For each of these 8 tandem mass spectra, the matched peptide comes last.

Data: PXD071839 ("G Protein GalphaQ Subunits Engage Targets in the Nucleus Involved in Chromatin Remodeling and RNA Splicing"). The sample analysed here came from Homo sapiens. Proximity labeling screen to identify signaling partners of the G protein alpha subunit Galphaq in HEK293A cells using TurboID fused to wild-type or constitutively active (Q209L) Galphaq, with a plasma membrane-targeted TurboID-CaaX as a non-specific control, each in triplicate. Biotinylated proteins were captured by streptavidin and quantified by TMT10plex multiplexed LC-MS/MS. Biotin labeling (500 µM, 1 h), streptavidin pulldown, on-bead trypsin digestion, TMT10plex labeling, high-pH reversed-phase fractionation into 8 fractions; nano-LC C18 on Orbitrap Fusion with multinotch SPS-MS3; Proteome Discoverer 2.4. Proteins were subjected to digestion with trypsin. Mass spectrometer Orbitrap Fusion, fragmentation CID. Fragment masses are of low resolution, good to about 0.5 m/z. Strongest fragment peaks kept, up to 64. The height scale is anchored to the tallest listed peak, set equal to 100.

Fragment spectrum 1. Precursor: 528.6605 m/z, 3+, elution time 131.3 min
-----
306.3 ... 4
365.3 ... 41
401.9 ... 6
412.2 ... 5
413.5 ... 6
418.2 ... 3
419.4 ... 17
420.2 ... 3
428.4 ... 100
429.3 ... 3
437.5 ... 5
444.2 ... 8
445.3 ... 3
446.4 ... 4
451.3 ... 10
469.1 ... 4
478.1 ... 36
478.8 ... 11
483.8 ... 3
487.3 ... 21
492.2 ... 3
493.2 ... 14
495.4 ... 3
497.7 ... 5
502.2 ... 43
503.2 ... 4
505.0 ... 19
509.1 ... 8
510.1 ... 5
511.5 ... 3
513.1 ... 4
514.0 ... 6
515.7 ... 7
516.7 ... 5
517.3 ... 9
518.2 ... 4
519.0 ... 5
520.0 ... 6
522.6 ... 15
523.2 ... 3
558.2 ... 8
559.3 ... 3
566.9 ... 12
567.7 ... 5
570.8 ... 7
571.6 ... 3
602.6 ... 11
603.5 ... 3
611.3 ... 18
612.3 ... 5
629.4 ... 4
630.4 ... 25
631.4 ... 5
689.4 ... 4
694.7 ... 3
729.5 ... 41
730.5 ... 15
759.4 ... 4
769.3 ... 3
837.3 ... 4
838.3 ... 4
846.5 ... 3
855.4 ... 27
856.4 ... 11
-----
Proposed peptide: [+304.2071]-LVLETLC[+57.0215]K[+304.2071]
Confidence in the match: good
Mods: a TMTpro tag on the N-terminus, carbamidomethylation on C7 and a TMTpro tag on K8; Elemental formula: C59[13C]14H128N12[15N]4O19S; Species: Homo sapiens; Order taken from the database: T5-L6
Marked peaks: 451.3 [y1] | 611.3 [y2] | 478.1 [y5^2] | 418.2 [b1] | 517.3 [b2] | 630.4 [b3] | 759.4 [b4] | 487.3 [b6^2] | 558.2 [b7-H2O^2] | 602.6 [a3] | 522.6 [p-H2O^3] | 518.2 [b2 isotope] | 631.4 [b3 isotope]

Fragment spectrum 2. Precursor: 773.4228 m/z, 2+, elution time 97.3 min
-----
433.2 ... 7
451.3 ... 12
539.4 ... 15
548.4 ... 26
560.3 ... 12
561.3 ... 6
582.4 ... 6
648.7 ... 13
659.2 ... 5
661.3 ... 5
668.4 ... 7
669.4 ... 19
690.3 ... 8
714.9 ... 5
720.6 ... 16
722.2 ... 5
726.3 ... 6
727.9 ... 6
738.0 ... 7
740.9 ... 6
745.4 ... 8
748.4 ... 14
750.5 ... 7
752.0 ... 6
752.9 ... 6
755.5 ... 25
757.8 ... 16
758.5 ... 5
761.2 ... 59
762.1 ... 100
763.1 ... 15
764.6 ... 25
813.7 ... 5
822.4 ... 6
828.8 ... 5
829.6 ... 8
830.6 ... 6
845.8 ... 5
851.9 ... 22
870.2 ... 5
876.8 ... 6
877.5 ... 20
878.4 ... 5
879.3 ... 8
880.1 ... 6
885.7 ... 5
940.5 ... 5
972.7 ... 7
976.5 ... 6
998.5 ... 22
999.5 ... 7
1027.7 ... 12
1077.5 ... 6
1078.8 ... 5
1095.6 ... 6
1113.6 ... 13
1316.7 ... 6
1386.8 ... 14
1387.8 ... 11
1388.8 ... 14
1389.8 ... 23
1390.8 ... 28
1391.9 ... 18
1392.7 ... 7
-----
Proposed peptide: [+304.2071]-QDSLESMK[+304.2071]
Confidence in the match: firm
Mods: a TMTpro tag on the N-terminus and a TMTpro tag on K8; Elemental formula: C53[13C]14H114N12[15N]4O22S; Species: Homo sapiens; Order taken from the database: S3-L4
Marked peaks: 451.3 [y1] | 582.4 [y2] | 669.4 [y3] | 998.5 [y6] | 1113.6 [y7] | 433.2 [b1] | 548.4 [b2] | 748.4 [b4] | 877.5 [b5] | 1077.5 [b7-H2O] | 764.6 [p-H2O^2] | 878.4 [b5 isotope] | 999.5 [y6 isotope]

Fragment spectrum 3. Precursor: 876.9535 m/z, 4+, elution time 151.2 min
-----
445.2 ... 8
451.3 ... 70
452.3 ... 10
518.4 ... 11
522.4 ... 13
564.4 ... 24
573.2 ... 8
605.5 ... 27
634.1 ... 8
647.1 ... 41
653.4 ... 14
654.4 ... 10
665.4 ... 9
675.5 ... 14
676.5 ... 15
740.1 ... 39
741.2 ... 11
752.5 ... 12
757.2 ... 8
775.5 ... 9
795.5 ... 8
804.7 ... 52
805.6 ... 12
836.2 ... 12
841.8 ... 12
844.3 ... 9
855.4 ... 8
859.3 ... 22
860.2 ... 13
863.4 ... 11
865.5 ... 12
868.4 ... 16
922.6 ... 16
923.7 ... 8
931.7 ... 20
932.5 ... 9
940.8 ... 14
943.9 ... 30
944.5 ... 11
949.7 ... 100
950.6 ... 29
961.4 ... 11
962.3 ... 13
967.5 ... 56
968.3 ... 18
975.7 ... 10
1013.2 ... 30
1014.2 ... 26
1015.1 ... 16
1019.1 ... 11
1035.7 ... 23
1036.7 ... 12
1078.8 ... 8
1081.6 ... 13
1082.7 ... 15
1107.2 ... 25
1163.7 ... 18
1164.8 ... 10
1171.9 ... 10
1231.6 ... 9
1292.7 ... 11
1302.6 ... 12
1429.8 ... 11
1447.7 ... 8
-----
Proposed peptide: [+304.2071]-LLEDFLQEGEEPDEDDAYQVLSTLK[+304.2071]
Confidence in the match: firm
Mods: a TMTpro tag on the N-terminus and a TMTpro tag on K25; Elemental formula: C143[13C]14H244N30[15N]4O55; Species: Homo sapiens; Order taken from the database: L1-D4, P12-V20
Marked peaks: 451.3 [y1] | 564.4 [y2] | 665.4 [y3] | 752.5 [y4] | 865.5 [y5] | 949.7 [y14^2] | 1078.8 [y16^2] | 1107.2 [y17^2] | 1171.9 [y18^2] | 775.5 [b4] | 922.6 [b5] | 1035.7 [b6] | 1163.7 [b7] | 647.1 [b8^2] | 740.1 [b10^2] | 804.7 [b11^2] | 452.3 [y1 isotope] | 923.7 [b5 isotope] | 1036.7 [b6 isotope] | 1164.8 [b7 isotope]

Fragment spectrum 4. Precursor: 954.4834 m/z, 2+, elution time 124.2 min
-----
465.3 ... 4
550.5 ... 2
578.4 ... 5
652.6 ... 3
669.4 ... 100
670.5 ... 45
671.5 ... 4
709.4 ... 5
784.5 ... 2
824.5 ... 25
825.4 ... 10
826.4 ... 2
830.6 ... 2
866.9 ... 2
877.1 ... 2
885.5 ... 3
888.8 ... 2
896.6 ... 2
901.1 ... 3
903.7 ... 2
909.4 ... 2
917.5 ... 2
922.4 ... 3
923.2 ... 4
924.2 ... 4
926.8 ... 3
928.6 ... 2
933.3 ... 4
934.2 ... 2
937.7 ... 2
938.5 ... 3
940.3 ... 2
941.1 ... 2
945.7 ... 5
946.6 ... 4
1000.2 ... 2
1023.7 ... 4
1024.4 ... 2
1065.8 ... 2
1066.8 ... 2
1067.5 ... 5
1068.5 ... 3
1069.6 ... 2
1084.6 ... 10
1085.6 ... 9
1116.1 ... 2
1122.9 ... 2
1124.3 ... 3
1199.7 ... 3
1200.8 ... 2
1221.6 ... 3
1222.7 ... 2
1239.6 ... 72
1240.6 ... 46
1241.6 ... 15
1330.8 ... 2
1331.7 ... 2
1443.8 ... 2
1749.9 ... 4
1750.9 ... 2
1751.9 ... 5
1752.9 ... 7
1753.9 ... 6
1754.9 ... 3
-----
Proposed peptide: [+304.2071]-C[+57.0215]LMDQATDPNILGR
Confidence in the match: firm
Mods: a TMTpro tag on the N-terminus and carbamidomethylation on C1; Elemental formula: C73[13C]7H135N21[15N]2O26S2; Species: Homo sapiens; Order taken from the database: Q5-A6, P9-R14
Marked peaks: 669.4 [y6] | 784.5 [y7] | 885.5 [y8] | 1084.6 [y10] | 1199.7 [y11] | 1330.8 [y12] | 1443.8 [y13] | 465.3 [b1] | 578.4 [b2] | 709.4 [b3] | 824.5 [b4] | 1023.7 [b6] | 1239.6 [b8] | 938.5 [y9-H2O] | 1067.5 [y10-NH3] | 1221.6 [b8-H2O] | 945.7 [p-H2O^2] | 670.5 [y6 isotope] | 825.4 [b4 isotope] | 1068.5 [y10-NH3 isotope] | 1200.8 [y11 isotope] | 1240.6 [b8 isotope] | 1331.7 [y12 isotope]

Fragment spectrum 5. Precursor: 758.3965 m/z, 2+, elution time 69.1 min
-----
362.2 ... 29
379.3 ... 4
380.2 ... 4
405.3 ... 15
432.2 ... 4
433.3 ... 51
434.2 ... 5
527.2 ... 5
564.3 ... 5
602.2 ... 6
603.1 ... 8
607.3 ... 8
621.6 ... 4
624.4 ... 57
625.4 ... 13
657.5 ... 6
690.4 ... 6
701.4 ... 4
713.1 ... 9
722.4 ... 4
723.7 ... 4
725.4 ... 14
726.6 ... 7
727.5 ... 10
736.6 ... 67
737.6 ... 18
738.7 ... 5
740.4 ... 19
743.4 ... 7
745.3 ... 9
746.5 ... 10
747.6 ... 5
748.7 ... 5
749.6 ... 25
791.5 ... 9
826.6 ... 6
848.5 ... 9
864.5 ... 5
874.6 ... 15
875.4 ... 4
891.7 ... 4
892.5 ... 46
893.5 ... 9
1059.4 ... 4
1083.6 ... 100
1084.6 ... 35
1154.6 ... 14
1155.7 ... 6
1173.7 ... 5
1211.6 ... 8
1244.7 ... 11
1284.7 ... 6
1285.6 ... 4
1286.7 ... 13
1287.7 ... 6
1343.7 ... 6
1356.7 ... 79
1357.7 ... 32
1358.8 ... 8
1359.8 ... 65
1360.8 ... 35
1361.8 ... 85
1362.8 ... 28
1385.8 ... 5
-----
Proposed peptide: [+304.2071]-GAPC[+57.0215]TTPPSAPR
Confidence in the match: firm
Mods: a TMTpro tag on the N-terminus and carbamidomethylation on C4; Elemental formula: C58[13C]7H107N17[15N]2O20S; Species: Homo sapiens; Order taken from the database: P3-C4, P8-S9, P11-R12
Marked peaks: 527.2 [y5] | 624.4 [y6] | 725.4 [y7] | 826.6 [y8] | 1083.6 [y10] | 1154.6 [y11] | 362.2 [b1] | 433.3 [b2] | 690.4 [b4] | 791.5 [b5] | 892.5 [b6] | 1173.7 [b9] | 1244.7 [b10] | 607.3 [y6-NH3] | 874.6 [b6-H2O] | 405.3 [a2] | 864.5 [a6] | 749.6 [p-H2O^2] | 434.2 [b2 isotope] | 625.4 [y6 isotope] | 726.6 [y7 isotope] | 875.4 [b6-H2O isotope] | 893.5 [b6 isotope] | 1084.6 [y10 isotope]

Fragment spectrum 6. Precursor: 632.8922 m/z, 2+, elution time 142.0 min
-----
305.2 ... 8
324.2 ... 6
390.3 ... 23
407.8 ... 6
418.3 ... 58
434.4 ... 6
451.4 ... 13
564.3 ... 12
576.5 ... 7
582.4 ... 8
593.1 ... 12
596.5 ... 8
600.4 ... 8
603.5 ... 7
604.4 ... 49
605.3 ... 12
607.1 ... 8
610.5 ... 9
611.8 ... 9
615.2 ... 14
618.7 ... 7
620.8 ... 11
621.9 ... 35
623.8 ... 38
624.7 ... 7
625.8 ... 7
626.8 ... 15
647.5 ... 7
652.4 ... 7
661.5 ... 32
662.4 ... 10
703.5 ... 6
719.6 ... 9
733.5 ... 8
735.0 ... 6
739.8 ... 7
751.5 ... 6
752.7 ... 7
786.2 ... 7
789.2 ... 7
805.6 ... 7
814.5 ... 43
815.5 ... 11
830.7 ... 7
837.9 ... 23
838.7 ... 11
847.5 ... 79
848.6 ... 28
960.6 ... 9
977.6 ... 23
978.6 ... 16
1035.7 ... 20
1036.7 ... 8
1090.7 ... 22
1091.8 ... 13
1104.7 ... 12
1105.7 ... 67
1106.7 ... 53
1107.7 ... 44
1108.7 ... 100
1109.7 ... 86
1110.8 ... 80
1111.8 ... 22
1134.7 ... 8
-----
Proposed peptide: [+304.2071]-IWPLYLR
Confidence in the match: firm
Mods: a TMTpro tag on the N-terminus; Elemental formula: C57[13C]7H98N12[15N]2O12; Species: Homo sapiens; Order taken from the database: none
Marked peaks: 451.4 [y3] | 564.3 [y4] | 661.5 [y5] | 847.5 [y6] | 418.3 [b1] | 604.4 [b2] | 814.5 [b4] | 977.6 [b5] | 1090.7 [b6] | 390.3 [a1] | 576.5 [a2] | 623.8 [p-H2O^2] | 605.3 [b2 isotope] | 662.4 [y5 isotope] | 815.5 [b4 isotope] | 848.6 [y6 isotope] | 978.6 [b5 isotope] | 1091.8 [b6 isotope]

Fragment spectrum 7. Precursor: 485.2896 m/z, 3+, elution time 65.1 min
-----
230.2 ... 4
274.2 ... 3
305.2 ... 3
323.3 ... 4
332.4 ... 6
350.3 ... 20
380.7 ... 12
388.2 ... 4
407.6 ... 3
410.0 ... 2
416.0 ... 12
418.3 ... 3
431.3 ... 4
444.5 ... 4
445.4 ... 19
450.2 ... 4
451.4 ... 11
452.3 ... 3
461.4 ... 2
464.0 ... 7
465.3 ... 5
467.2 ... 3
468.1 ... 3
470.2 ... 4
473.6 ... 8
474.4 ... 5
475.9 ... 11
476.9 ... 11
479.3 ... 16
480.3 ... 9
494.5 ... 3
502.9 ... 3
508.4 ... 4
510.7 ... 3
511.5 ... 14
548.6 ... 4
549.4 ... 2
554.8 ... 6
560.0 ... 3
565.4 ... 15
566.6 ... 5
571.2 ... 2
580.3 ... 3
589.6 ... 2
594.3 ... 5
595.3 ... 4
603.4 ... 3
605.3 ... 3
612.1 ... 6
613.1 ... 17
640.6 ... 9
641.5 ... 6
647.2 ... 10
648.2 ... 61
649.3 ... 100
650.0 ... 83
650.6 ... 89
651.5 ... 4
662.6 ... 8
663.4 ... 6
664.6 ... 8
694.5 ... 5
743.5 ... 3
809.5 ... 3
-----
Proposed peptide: [+304.2071]-IARDEGGK[+304.2071]
Confidence in the match: good
Mods: a TMTpro tag on the N-terminus and a TMTpro tag on K8; Elemental formula: C50[13C]14H110N14[15N]4O19; Species: Homo sapiens; Order taken from the database: A2-R3
Marked peaks: 451.4 [y1] | 508.4 [y2] | 565.4 [y3] | 694.5 [y4] | 809.5 [y5] | 418.3 [b1] | 380.7 [b4^2] | 445.4 [b5^2] | 473.6 [b6^2] | 479.3 [p-H2O^3] | 452.3 [y1 isotope] | 566.6 [y3 isotope]

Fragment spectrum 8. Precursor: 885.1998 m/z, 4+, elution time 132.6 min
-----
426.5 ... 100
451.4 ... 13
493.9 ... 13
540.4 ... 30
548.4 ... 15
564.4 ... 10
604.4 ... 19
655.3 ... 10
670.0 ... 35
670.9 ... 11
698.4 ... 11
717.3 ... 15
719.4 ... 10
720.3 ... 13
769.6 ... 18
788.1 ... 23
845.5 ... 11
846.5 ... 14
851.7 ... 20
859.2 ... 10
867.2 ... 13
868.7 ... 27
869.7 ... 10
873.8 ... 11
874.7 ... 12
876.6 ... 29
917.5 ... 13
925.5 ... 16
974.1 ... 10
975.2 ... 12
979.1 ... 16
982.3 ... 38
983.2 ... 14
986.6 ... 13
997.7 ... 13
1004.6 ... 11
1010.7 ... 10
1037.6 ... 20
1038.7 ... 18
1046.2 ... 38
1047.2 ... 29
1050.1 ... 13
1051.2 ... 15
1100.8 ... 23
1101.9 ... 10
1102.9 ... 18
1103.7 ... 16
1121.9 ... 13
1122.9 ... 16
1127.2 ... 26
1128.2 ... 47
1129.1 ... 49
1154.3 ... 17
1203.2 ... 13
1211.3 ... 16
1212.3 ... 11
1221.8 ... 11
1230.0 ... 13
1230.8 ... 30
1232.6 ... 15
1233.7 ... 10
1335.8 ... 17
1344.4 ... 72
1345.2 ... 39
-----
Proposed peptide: [+304.2071]-SPDLEASLDTLENNC[+57.0215]HVGSDIDFRPK[+304.2071]
Confidence in the match: firm
Mods: a TMTpro tag on the N-terminus, carbamidomethylation on C15 and a TMTpro tag on K26; Elemental formula: C139[13C]14H243N37[15N]4O52S; Species: Homo sapiens; Order taken from the database: S1-D3, T10-L11, N13-C15, S19-D20, I21-D22, F23-R24
Marked peaks: 451.4 [y1] | 548.4 [y2] | 426.5 [y4^2] | 540.4 [y6^2] | 670.0 [y9^2] | 788.1 [y11^2] | 982.3 [y14^2] | 655.3 [y14^3] | 1046.2 [y15^2] | 769.6 [y17^3] | 1211.3 [y18^2] | 874.7 [y20^3] | 604.4 [b3] | 717.3 [b4] | 846.5 [b5] | 917.5 [b6] | 1004.6 [b7] | 1232.6 [b9] | 1051.2 [b16^2] | 1100.8 [b17^2] | 1129.1 [b18^2] | 1230.0 [b20^2] | 1344.4 [b22^2] | 845.5 [b13^2 or y19^3] | 1233.7 [b9 isotope]